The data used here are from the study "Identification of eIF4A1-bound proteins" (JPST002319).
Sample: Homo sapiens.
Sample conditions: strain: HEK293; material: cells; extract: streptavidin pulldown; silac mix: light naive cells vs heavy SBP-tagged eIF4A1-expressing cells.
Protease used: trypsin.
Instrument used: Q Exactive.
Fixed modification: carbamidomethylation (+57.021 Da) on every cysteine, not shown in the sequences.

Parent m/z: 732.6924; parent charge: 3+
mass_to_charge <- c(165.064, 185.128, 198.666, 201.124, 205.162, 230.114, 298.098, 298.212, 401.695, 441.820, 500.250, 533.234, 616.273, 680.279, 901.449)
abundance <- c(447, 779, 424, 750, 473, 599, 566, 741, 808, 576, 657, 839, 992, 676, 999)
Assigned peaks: 185.128 = y1, 533.234 = y4, 680.279 = y5, 230.114 = b2, 500.250 = b5, 616.273 = y5-CH4SO, 901.449 = y8-CH4SO, 298.212 = int(AIL)
Proposed sequence: TQGNVFATDAILATLM[Oxidation]SCTR[Label:13C(6)15N(4)]
Estimated probability: 85%
Also possible: something else (15%)
Modified residues: oxidation on M16 and a heavy SILAC label on R20; Molecular formula: C85[13C]6H152N22[15N]4O32S2; Share of listed intensity explained: 61%; Protein: Eukaryotic translation initiation factor 3 subunit D (EIF3D, O15371); Location: 241-260; Species: Homo sapiens; Precursor neutral mass: 2195.055 Da